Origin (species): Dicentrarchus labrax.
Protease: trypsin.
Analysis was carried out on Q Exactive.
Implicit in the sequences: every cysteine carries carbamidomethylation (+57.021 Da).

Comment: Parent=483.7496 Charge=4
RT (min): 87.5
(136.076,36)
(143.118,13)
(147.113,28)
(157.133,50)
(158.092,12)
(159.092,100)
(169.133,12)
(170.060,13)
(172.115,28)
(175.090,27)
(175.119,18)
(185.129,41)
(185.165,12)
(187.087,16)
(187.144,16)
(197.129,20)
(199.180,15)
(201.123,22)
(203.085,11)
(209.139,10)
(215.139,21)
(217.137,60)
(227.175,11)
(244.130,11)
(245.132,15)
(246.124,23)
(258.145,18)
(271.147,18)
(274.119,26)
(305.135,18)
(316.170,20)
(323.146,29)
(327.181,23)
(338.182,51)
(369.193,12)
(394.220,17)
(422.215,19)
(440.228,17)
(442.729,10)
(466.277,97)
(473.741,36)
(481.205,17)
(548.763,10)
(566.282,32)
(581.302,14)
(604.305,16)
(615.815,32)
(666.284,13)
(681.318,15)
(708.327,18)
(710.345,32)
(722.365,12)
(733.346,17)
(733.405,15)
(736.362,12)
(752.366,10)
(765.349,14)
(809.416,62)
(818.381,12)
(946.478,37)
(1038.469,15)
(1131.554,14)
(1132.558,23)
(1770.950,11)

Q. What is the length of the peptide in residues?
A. Residues: 16.

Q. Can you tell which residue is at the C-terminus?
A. Lysine (K).

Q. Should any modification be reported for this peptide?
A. Negative.

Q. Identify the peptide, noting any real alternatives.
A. IAMISWVGQHVEDYRK
How sure: very strong
Other candidates: none found

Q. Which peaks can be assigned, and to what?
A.
159.092  imm. W
466.277  y3
809.416  y6
217.137  internal-MI-CO
157.133  a2
185.129  b2
946.478  y7
473.741  y7²⁺
136.076  imm. Y
566.282  y9²⁺
615.815  y10²⁺
710.345  y5
323.146  internal-GQH
147.113  y1
175.090  internal-AM-CO
274.119  internal-SW
246.124  internal-SW-CO
201.123  internal-IS
316.170  b3
422.215  internal-VGQH
481.205  internal-HVED
245.132  internal-MI
581.302  y4
1131.554  y9
203.085  internal-AM
752.366  y12²⁺

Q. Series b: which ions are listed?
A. b2 and b3.

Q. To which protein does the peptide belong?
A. Drebrin (si:dkey-40c11.2, A0A8P4FXH0), residues 82 to 97.

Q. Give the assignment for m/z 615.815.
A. The annotation at m/z 615.815 is y10²⁺, which stands for the last 10 residues (VGQHVEDYRK), charge 2+.

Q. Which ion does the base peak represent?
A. mz=159.092; ion=imm. W; description=the immonium ion of tryptophan